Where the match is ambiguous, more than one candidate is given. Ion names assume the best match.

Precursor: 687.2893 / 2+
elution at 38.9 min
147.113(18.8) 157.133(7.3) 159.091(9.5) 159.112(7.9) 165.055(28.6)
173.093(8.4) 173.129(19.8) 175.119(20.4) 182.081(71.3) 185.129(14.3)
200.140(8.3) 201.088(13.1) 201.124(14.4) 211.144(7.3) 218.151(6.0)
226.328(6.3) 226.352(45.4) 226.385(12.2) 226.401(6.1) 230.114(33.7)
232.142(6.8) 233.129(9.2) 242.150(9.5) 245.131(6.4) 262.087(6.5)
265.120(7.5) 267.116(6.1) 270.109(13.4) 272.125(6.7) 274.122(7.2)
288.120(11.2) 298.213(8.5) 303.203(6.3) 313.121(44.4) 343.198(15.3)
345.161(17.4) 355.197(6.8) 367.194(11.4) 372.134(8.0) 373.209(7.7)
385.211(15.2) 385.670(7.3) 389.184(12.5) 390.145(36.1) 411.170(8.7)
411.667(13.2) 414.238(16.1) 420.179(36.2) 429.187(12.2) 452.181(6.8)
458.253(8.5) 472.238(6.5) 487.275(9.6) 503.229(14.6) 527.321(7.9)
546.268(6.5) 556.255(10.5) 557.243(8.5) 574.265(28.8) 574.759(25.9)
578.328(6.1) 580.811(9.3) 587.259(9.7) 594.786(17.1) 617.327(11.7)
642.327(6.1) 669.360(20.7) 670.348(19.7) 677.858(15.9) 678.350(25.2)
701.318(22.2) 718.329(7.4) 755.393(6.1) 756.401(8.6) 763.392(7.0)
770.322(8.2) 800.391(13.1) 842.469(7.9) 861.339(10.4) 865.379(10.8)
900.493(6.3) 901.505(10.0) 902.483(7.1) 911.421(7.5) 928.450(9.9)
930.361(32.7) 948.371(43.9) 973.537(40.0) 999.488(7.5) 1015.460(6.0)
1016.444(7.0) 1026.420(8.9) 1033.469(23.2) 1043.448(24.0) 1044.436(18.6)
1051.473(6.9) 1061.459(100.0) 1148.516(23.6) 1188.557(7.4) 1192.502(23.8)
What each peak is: 182.081: y1 +Y; 313.121: y2 +M; 343.198: b3 +KDV; 472.238: b4 +E; 587.259: b5 +D; 701.318: b6 +N; 861.339: b7 +C[Carbamidomethyl]; 948.371: b8 +S; 1061.459: b9 +L; 1192.502: b10 +M; 930.361: b8-H2O; 1043.448: b9-H2O; 1044.436: b9-NH3; 1033.469: a9
Proposed peptides:
* KDVEDNC[Carbamidomethyl]SLMY (prob. 99%)
Modified residues: carbamidomethylation on C7 | Theoretical neutral mass: 1372.5639 Da | Matched intensity: 29% | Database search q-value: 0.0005 | Source protein: Unconventional myosin-VI (MYO6, Q9UM54) | Location: 57-67 | Observed mass: 1372.564 Da | Peptide ends: one end was not made by the enzyme | Residues the ladder does not order: K1-V3

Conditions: Sample source (organism): Homo sapiens. Recorded for this sample: strain: MCF7; material: cells; extract: pan-14-3-3 immunoprecipitation. Protease for the digest: trypsin. These are HCD spectra acquired on Orbitrap Exploris 480.